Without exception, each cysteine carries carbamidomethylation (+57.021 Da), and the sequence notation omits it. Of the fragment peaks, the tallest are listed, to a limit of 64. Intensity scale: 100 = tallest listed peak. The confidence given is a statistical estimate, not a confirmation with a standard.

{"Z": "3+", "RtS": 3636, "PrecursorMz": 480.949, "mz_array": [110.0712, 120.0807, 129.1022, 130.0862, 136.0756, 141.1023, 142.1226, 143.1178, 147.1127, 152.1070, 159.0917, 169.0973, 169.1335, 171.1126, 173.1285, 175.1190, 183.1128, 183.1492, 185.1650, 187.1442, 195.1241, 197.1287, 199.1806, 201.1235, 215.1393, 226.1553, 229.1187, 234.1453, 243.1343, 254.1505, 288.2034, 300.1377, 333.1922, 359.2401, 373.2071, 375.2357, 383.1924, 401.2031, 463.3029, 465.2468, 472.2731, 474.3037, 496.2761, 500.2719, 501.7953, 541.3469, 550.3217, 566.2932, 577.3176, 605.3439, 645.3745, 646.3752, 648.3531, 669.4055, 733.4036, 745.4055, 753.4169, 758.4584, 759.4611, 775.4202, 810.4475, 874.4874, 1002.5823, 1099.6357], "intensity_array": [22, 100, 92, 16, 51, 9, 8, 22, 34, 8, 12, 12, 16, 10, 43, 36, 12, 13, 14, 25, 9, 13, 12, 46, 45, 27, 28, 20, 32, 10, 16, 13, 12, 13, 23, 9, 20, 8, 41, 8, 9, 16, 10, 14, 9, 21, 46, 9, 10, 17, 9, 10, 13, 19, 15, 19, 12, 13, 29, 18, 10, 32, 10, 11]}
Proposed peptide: IEVPKVDVDVLSK 99%
Modified residues: none | Calculated monoisotopic mass: 1439.8235 Da | Backbone bonds with an ion: 7 of 12 | Neutral mass: 1439.825 Da
Fragment ions: [(129.1022, "y1-H2O"), (130.0862, "y1-NH3"), (147.1127, "y1"), (215.1393, "a2"), (234.1453, "y2"), (243.1343, "b2"), (501.7953, "y9^2+"), (550.3217, "y10^2+"), (775.4202, "y7"), (874.4874, "y8"), (1002.5823, "y9"), (1099.6357, "y10")]

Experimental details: The proteins underwent trypsin digestion. The instrument was Orbitrap Exploris 480, and the fragmentation method was HCD.